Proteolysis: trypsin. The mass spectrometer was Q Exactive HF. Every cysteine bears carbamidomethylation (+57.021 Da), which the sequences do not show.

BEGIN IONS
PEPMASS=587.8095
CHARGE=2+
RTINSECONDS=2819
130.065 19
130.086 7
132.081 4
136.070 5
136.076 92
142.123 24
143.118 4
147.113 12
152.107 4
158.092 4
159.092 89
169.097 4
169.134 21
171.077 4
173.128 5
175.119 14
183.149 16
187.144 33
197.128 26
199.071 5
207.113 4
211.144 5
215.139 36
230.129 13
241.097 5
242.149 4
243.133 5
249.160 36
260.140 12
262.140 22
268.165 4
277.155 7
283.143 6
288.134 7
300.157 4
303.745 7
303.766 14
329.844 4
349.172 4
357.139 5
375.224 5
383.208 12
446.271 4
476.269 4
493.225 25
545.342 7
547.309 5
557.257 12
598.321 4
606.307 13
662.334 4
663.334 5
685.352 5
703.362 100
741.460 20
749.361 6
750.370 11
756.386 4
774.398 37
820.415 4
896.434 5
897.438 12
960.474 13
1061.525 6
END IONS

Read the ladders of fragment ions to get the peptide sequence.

The precursor m/z of 587.8095 at charge 2+ translates to a neutral mass of 1173.604 Da.

Here is the y series, read from the C-terminus and starting from water plus a proton (19.018):
y1 147.113: +128.095 = K
y2 262.140: +115.027 = D
y3 349.172: +87.032 = S
y5 493.225: +144.053 = a gap consistent with G + S
y6 606.307: +113.082 = L/I
y7 703.362: +97.055 = P
y8 774.398: +71.036 = A
y9 960.474: +186.076 = W
y10 1061.525: +101.051 = T
Step from the last y ion to MH+: 113.09 = L/I

Reading, N- to C-terminus: LTWAPL<gap 144.053>SDK (unresolved stretches are given as masses). L stands for leucine or isoleucine, which have the same mass.

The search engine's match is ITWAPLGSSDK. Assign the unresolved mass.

144.053: GS, 144.053 by calculation
Calculated mass 1173.603 Da; observed 1173.604 Da.

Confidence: secure, 99%
Fragment annotation: 130.086: y1-NH3 | 147.113: y1 | 159.092: immonium W | 169.097: internal AP | 183.149: internal PL-CO | 187.144: a2 | 197.128: b2-H2O | 211.144: internal PL | 215.139: b2 | 260.140: internal TW-CO | 262.140: y2 | 268.165: internal PLG | 288.134: internal TW | 349.172: y3 | 383.208: b3-H2O | 493.225: y5 | 557.257: internal PLGSSD | 606.307: y6 | 685.352: y7-H2O | 703.362: y7 | 756.386: y8-H2O | 774.398: y8 | 960.474: y9 | 1061.525: y10
Further peaks fit a co-eluting peptide: LYFSDATLDK (2+, m/z 586.80): 277.155: b2 | 375.224: y3 | 476.269: y4 | 547.309: y5 | 662.334: y6 | 896.434: y8